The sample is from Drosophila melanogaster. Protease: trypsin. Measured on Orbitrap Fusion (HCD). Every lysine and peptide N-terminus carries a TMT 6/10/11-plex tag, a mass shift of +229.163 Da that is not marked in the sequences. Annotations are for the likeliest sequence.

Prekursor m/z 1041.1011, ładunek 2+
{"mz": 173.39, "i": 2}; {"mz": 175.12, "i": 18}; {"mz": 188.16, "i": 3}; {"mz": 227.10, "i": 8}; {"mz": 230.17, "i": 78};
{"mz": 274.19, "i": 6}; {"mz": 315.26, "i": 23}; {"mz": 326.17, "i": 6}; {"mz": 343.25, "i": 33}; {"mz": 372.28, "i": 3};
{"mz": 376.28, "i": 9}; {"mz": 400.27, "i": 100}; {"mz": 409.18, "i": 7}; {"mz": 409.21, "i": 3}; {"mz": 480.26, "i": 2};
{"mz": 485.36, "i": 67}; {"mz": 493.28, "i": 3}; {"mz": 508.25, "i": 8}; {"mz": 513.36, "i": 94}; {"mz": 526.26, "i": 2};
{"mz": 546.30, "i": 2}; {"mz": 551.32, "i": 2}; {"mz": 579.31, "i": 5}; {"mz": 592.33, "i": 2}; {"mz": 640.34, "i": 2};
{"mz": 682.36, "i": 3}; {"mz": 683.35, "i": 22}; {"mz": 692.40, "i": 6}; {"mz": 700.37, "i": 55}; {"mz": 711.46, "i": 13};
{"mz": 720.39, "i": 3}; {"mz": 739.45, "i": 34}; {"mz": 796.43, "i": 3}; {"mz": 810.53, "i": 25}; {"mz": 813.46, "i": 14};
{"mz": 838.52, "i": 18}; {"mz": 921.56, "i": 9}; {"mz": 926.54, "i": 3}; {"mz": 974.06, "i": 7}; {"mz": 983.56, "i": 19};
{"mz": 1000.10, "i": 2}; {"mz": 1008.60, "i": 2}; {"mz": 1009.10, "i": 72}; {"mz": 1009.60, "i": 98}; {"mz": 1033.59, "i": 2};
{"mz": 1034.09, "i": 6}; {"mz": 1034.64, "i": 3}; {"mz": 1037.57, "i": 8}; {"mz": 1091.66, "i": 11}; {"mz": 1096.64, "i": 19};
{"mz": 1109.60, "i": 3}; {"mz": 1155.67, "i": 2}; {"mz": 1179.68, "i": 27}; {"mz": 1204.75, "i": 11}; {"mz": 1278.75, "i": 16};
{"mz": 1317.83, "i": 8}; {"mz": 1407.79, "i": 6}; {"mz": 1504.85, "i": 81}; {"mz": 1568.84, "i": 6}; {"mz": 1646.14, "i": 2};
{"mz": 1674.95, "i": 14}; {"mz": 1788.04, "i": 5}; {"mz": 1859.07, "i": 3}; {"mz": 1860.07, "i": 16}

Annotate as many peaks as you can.
175.12 -> y1, 227.10 -> int(PE), 230.17 -> tag ion, 274.19 -> y2, 315.26 -> a1, 326.17 -> int(PEV), 343.25 -> b1, 372.28 -> a2, 400.27 -> b2, 485.36 -> a3, 513.36 -> b3, 546.30 -> y6, 682.36 -> y8-H2O, 683.35 -> y8-NH3, 700.37 -> y8, 711.46 -> a5, 739.45 -> b5, 796.43 -> y9-NH3, 810.53 -> a6, 813.46 -> y9, 838.52 -> b6, 921.56 -> b7-CH4SO, 926.54 -> y10, 983.56 -> y11, 1009.10 -> p-CH4SO++, 1009.60 -> p-CH4SO++ iso1, 1034.64 -> b8-CH4SO, 1091.66 -> b9-CH4SO, 1096.64 -> y12, 1155.67 -> b9, 1179.68 -> y13-CH4SO, 1204.75 -> b10-CH4SO, 1278.75 -> y14-CH4SO, 1317.83 -> b11-CH4SO, 1407.79 -> y15-CH4SO, 1504.85 -> y16-CH4SO, 1568.84 -> y16, 1674.95 -> y18-CH4SO

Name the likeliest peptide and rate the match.
LGLPEVM[Oxidation]LGLLPGGGGTVR
ID confidence: 99%

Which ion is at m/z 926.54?
The ion observed at m/z 926.54 is y10. It represents the last 10 residues (LLPGGGGTVR), charge 1+.

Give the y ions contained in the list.
y1, y2, y6, y8, y9, y10, y11, y12 and y16.

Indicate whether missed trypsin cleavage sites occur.
The peptide contains none.